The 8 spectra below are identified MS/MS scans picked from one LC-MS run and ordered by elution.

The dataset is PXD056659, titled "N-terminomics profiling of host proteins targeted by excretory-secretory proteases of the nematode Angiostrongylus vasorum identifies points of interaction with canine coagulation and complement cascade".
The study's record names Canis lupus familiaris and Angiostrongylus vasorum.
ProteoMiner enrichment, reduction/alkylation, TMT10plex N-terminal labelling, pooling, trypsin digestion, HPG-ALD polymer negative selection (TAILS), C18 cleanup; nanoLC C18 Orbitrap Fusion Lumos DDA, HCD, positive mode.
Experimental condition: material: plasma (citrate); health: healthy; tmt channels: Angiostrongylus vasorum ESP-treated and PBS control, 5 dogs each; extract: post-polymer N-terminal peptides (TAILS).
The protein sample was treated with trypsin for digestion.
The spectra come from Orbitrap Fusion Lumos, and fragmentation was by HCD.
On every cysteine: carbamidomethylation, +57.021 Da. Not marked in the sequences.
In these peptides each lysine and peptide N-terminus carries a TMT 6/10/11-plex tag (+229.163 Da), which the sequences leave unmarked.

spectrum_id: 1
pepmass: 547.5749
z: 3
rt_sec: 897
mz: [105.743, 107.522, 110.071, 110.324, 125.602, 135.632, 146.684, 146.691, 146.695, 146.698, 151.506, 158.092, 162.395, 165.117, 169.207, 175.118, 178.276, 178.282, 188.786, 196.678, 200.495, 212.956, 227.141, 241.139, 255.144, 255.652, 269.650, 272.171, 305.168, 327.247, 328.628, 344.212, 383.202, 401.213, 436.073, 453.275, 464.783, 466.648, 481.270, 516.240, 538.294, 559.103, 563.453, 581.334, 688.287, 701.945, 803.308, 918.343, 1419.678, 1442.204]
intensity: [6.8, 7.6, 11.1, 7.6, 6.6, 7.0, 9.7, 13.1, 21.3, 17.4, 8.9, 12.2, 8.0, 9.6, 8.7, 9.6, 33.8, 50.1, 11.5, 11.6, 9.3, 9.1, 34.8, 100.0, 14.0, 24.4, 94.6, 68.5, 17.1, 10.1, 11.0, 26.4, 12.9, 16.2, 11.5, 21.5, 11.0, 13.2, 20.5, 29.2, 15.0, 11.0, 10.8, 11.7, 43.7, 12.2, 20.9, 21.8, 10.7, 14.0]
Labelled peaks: 175.118: y1, 272.171: y2, 401.213: y3, 516.240: y4, 688.287: y6, 803.308: y7, 918.343: y8, 344.212: b1, 481.270: b2, 241.139: b2^2, 538.294: b3, 269.650: b3^2, 305.168: b4^2, 158.092: y1-NH3, 255.144: y2-NH3, 383.202: y3-H2O, 453.275: a2, 110.071: H immonium
Peptide: NHGANDDGDDEPR (0.99)

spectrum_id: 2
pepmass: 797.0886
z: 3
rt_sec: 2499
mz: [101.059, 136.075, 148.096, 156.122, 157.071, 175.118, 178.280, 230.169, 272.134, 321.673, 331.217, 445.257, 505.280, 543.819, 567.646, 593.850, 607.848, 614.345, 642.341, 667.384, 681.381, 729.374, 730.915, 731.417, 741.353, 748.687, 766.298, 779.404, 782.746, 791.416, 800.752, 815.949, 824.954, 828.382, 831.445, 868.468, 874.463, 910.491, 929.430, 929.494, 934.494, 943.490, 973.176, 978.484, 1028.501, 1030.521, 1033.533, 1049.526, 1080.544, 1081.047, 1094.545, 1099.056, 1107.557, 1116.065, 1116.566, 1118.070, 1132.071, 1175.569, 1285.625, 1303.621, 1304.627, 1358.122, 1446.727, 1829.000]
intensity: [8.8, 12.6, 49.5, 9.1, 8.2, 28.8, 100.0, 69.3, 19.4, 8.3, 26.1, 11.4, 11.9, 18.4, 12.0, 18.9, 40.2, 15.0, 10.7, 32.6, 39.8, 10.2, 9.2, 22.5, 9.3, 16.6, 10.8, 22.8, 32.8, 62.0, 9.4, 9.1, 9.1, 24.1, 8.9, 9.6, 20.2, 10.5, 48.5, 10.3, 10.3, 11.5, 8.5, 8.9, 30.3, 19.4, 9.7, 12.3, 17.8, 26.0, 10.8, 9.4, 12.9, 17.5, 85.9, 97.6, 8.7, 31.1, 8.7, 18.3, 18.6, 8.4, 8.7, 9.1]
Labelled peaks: 175.118: y1, 741.353: y6, 828.382: y7, 929.430: y8, 1028.501: y9, 1175.569: y10, 1303.621: y11, 874.463: y13^2, 331.217: b1, 505.280: b3, 642.341: b4, 321.673: b4^2, 729.374: b5, 543.819: b6^2, 607.848: b7^2, 681.381: b8^2, 730.915: b9^2, 824.954: b11^2, 868.468: b12^2, 272.134: y2-NH3, 1285.625: y11-H2O, 815.949: b11-H2O^2, 910.491: b13-NH3^2, 1099.056: b16-H2O^2, 614.345: a4, 791.416: p-NH3^3, 136.075: Y immonium, 230.169: cleaved tag, 1304.627: y11 isotope
Peptide: TSSHSKQFVTSSTTYNR (0.99)

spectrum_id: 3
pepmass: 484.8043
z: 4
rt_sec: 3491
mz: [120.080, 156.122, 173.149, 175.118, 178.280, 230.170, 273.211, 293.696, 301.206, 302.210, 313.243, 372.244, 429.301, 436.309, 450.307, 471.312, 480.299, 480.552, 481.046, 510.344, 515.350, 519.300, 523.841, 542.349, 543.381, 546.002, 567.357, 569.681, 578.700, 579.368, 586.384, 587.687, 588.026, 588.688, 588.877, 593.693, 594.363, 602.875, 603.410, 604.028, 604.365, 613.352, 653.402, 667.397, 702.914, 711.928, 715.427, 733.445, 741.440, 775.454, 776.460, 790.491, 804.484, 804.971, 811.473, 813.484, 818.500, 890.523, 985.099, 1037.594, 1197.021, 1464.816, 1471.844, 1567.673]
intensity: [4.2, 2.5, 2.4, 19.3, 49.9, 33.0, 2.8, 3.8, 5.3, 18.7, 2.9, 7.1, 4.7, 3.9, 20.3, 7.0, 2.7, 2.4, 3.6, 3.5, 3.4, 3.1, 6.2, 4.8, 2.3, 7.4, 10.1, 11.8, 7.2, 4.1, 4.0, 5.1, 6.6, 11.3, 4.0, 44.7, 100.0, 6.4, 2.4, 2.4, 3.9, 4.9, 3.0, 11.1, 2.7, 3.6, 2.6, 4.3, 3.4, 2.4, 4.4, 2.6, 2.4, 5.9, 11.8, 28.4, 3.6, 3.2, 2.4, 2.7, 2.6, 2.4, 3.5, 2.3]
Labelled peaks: 175.118: y1, 603.410: y3, 302.210: y3^2, 890.523: y6, 1037.594: y7, 519.300: y7^2, 733.445: y9^2, 818.500: y11^2, 546.002: y11^3, 301.206: b1, 372.244: b2, 471.312: b3, 542.349: b4, 450.307: b5^2, 523.841: b6^2, 567.357: b7^2, 602.875: b8^2, 667.397: b9^2, 702.914: b10^2, 588.026: b11^3, 515.350: y2-NH3, 586.384: y3-NH3, 293.696: y3-NH3^2, 715.427: y4-NH3, 594.363: b8-NH3^2, 273.211: a1, 480.299: p-H2O^4, 429.301: AK internal, 120.080: F immonium, 230.170: cleaved tag, 480.552: p-H2O^4 isotope
Peptide: AAVAKFSAEAKR (0.99)

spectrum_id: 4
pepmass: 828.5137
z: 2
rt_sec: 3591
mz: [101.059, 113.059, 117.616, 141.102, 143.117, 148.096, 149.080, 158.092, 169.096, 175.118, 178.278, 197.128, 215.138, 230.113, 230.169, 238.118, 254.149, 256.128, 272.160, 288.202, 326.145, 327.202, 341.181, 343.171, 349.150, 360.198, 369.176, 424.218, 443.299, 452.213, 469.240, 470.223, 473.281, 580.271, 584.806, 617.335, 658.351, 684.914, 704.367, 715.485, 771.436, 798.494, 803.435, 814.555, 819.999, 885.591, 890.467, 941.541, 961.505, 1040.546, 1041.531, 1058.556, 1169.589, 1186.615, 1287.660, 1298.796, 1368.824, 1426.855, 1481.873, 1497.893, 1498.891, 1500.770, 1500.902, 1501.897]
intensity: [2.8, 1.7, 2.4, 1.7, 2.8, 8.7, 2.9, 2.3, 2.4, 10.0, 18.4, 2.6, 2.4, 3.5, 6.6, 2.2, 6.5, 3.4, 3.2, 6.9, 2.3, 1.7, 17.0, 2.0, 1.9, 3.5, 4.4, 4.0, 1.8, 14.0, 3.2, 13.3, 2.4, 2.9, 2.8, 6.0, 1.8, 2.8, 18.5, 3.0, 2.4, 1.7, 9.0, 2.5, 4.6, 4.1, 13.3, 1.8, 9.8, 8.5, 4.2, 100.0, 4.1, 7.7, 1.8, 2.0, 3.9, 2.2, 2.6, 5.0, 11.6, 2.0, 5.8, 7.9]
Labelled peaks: 175.118: y1, 288.202: y2, 771.436: y7, 941.541: y9, 1298.796: y10, 715.485: b2, 814.555: b3, 885.591: b4, 1368.824: b9, 684.914: b9^2, 158.092: y1-NH3, 819.999: p-NH3^2, 230.169: cleaved tag
Peptide: QKVAPLGSELR (0.90)

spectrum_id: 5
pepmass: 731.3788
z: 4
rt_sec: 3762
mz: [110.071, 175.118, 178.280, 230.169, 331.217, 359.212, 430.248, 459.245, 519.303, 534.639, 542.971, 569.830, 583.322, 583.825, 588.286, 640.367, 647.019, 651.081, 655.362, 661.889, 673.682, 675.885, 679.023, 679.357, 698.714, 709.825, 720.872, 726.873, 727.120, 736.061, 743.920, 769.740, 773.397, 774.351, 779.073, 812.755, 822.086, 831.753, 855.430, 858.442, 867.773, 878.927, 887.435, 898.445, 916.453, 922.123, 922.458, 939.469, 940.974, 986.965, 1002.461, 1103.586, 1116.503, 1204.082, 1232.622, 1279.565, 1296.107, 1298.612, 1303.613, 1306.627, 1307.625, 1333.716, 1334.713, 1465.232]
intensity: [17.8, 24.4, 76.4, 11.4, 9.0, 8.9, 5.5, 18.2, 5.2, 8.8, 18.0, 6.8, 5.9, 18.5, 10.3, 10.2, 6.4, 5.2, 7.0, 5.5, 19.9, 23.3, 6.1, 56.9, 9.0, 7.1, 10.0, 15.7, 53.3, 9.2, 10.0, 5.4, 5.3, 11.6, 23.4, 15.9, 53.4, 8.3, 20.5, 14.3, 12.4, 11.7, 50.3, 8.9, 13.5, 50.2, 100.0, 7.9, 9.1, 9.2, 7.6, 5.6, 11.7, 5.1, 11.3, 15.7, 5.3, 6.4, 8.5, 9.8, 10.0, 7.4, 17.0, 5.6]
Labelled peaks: 175.118: y1, 459.245: y3, 588.286: y4, 774.351: y6, 887.435: y7, 1002.461: y8, 1116.503: y9, 1279.565: y10, 878.927: y14^2, 986.965: y16^2, 831.753: y18^3, 855.430: y19^3, 359.212: b1, 430.248: b2, 519.303: b5^2, 583.825: b6^2, 640.367: b7^2, 675.885: b8^2, 679.357: b13^3, 1103.586: b15^2, 736.061: b15^3, 779.073: b16^3, 1232.622: b17^2, 822.086: b17^3, 867.773: b18^3, 709.825: y11-NH3^2, 331.217: a1, 726.873: p-H2O^4, 727.120: p-NH3^4, 110.071: H immonium, 230.169: cleaved tag
Peptide: EAYKSEIAHRYNDLGEEHFR (0.99)

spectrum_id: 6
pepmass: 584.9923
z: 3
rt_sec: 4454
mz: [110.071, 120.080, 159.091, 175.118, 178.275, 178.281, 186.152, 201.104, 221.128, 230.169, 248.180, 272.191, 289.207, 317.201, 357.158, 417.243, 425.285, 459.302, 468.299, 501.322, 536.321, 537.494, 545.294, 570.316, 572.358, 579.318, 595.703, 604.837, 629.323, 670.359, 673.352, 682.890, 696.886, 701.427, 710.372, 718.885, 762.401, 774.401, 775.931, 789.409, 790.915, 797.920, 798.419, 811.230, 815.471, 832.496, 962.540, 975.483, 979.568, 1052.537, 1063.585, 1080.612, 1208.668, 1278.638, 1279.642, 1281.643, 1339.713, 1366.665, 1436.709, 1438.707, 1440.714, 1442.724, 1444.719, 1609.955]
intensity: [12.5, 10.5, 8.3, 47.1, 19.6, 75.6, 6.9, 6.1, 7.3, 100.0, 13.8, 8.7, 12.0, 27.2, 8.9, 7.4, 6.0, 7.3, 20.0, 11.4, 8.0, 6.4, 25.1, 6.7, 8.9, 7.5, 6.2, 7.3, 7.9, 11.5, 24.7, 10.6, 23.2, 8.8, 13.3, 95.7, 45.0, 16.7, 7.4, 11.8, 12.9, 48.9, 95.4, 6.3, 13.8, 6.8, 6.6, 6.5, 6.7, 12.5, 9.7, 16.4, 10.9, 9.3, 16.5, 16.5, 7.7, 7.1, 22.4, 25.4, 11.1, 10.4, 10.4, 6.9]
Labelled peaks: 175.118: y1, 832.496: y4, 979.568: y5, 1080.612: y6, 1208.668: y7, 604.837: y7^2, 1339.713: y8, 670.359: y8^2, 718.885: y9^2, 317.201: b1, 545.294: b3, 673.352: b4, 774.401: b5, 696.886: b8^2, 701.427: y3-NH3, 815.471: y4-NH3, 962.540: y5-NH3, 1063.585: y6-NH3, 710.372: y9-NH3^2, 289.207: a1, 579.318: p-NH3^3, 357.158: PMQ internal, 120.080: F immonium, 159.091: W immonium, 230.169: cleaved tag
Peptide: SPMQTFNKWR (0.99)

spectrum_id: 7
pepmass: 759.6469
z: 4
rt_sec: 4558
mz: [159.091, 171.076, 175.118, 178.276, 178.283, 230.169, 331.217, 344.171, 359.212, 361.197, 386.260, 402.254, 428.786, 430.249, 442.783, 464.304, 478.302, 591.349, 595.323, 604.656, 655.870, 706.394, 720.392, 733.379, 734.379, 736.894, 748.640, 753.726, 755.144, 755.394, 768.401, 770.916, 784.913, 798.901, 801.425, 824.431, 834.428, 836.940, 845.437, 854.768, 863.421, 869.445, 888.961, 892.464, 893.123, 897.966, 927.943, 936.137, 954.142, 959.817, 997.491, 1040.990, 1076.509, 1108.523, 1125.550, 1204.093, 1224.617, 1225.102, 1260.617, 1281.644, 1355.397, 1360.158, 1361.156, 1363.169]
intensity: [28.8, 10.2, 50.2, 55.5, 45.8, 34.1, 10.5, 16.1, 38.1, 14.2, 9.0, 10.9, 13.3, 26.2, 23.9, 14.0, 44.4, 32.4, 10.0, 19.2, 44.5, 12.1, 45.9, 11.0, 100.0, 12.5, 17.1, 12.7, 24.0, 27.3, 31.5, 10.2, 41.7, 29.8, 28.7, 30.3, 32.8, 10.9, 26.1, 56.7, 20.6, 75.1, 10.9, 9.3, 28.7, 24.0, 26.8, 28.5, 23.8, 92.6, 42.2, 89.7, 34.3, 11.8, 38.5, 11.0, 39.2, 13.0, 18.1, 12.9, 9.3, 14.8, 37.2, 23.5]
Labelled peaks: 175.118: y1, 361.197: y2, 733.379: y5, 834.428: y6, 997.491: y7, 1125.550: y8, 1224.617: y9, 734.379: y11^2, 798.901: y12^2, 863.421: y13^2, 927.943: y14^2, 1040.990: y16^2, 1076.509: y17^2, 869.445: y19^3, 893.123: y20^3, 359.212: b1, 430.249: b2, 442.783: b4^2, 478.302: b5^2, 591.349: b7^2, 655.870: b8^2, 720.392: b9^2, 784.913: b10^2, 604.656: b12^3, 768.401: b16^3, 801.425: b17^3, 1281.644: b18^2, 854.768: b18^3, 892.464: b19^3, 344.171: y2-NH3, 1108.523: y8-NH3, 897.966: b12-NH3^2, 331.217: a1, 402.254: a2, 755.144: p-H2O^4, 755.394: p-NH3^4, 159.091: W immonium, 230.169: cleaved tag
Peptide: EAPKAPEEEESRVQYTVCIWR (0.99)

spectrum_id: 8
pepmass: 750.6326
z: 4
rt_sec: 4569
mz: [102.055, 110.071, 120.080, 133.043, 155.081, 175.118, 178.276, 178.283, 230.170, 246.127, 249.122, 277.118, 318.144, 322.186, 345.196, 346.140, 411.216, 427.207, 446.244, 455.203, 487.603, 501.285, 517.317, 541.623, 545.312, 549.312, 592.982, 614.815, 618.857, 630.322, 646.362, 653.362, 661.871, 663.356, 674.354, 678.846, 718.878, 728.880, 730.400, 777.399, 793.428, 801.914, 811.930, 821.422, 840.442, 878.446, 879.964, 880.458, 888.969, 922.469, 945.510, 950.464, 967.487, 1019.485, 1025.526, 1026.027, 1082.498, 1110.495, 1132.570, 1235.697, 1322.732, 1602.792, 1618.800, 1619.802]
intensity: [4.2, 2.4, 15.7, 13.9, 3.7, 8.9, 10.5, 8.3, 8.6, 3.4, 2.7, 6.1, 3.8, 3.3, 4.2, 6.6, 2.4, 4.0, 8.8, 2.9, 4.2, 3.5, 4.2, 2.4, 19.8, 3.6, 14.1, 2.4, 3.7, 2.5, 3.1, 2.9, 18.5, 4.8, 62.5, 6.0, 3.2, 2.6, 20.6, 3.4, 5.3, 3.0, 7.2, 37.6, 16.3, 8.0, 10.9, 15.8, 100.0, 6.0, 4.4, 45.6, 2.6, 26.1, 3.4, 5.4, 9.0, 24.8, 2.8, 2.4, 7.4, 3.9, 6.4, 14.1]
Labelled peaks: 175.118: y1, 322.186: y2, 549.312: y4, 663.356: y5, 777.399: y6, 878.446: y7, 1235.697: y8, 1322.732: y9, 661.871: y9^2, 730.400: y10^2, 811.930: y11^2, 541.623: y11^3, 840.442: y12^2, 888.969: y13^2, 592.982: y13^3, 945.510: y14^2, 1025.526: y15^2, 345.196: b1, 446.244: b2, 545.312: b3, 674.354: b4, 821.422: b5, 950.464: b6, 1110.495: b7, 653.362: y9-NH3^2, 879.964: y13-H2O^2, 880.458: y13-NH3^2, 517.317: a3, 646.362: a4, 793.428: a5, 922.469: a6, 1082.498: a7, 155.081: PG internal, 249.122: EF-CO internal, 277.118: EF internal, 318.144: PGY internal, 455.203: PGYH internal, 102.055: E immonium, 110.071: H immonium, 120.080: F immonium, 133.043: C(cam) immonium, 230.170: cleaved tag, 1026.027: y15^2 isotope
Peptide: DTVEFECIPGYHSKTNNQVFR (0.99)